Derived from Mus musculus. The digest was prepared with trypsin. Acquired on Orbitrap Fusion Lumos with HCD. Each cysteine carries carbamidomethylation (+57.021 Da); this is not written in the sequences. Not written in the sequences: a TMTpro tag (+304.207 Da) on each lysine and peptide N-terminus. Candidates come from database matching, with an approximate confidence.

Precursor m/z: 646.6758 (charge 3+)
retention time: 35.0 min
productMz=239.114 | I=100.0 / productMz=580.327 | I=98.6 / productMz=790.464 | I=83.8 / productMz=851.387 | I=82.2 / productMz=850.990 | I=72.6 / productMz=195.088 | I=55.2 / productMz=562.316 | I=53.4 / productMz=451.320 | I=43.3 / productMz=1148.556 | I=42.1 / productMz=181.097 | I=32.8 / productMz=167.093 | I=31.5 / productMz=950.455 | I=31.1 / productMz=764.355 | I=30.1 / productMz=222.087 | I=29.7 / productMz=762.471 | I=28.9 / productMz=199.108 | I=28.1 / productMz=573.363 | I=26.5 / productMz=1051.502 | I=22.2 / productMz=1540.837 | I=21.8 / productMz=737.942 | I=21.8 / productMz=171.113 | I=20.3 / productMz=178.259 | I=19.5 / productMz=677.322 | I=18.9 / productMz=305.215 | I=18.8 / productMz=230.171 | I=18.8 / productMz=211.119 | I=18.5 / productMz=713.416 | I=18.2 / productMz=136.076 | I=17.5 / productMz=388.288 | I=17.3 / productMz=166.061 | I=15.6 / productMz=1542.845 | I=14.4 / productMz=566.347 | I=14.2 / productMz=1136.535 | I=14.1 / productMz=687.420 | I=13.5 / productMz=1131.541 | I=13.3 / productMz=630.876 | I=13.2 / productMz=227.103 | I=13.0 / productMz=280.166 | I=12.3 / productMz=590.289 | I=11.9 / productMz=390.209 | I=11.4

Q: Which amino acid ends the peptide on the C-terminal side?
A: R, that is, arginine.

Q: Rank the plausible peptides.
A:
#1 SSTPLPTVSSSAENTR: very high

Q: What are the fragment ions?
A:
580.327	b3
790.464	b5
851.387	y8
562.316	b3-H2O
1148.556	y11
950.455	y9
764.355	y7
762.471	a5
1051.502	y10
677.322	y6
305.215	intact tag
590.289	y5
390.209	y3

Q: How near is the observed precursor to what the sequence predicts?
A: The error is +1.5 ppm, given a calculated m/z of 646.6748.